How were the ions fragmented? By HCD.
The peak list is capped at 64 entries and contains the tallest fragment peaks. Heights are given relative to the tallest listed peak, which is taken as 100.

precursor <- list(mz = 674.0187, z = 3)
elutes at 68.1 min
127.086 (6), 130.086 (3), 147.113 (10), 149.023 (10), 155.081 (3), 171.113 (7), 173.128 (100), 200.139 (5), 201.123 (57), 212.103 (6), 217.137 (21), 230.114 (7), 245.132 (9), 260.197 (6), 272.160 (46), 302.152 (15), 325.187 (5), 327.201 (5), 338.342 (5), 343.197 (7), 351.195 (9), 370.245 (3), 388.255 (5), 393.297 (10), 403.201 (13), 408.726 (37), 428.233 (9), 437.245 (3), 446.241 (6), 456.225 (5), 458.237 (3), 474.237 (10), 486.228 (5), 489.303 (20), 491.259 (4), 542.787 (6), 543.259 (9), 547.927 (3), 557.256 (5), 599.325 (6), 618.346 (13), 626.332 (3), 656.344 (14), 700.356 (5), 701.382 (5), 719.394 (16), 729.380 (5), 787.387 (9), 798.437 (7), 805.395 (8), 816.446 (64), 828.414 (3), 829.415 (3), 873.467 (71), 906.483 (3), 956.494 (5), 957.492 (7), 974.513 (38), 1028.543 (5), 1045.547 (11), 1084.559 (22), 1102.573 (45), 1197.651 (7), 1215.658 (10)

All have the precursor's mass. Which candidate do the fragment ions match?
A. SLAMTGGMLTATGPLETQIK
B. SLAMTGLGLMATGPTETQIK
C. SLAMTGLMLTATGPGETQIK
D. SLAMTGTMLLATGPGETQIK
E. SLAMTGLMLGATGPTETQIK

Answer: E
Matched b and y ions by option: 8 for A, 15 for B, 11 for C, 8 for D and 17 for E.

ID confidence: confident, 99%
Marked peaks:
* 127.086 = internal GP-CO
* 130.086 = y_1-NH3
* 147.113 = y_1
* 155.081 = internal GP
* 171.113 = internal GL
* 173.128 = a_2
* 201.123 = b_2
* 212.103 = internal TQ-H2O
* 217.137 = internal LM-CO
* 230.114 = internal TQ
* 245.132 = internal LM
* 260.197 = y_2
* 272.160 = b_3
* 302.152 = internal GLM
* 325.187 = internal TQI-H2O
* 343.197 = internal TQI
* 351.195 = y_6-H2O^2+
* 370.245 = y_3-H2O
* 388.255 = y_3
* 403.201 = b_4
* 408.726 = y_7^2+
* 428.233 = y_8-H2O^2+
* 489.303 = y_4
* 542.787 = y_11-H2O^2+
* 543.259 = b_6-H2O
* 557.256 = internal PTETQ
* 599.325 = y_12-H2O^2+
* 618.346 = y_5
* 656.344 = b_7-H2O
* 701.382 = y_6-H2O
* 719.394 = y_6
* 787.387 = b_8-H2O
* 798.437 = y_7-H2O
* 805.395 = b_8
* 816.446 = y_7
* 873.467 = y_8
* 957.492 = b_10-H2O
* 974.513 = y_9
* 1045.547 = y_10
* 1084.559 = y_11-H2O
* 1102.573 = y_11
* 1197.651 = y_12-H2O
* 1215.658 = y_12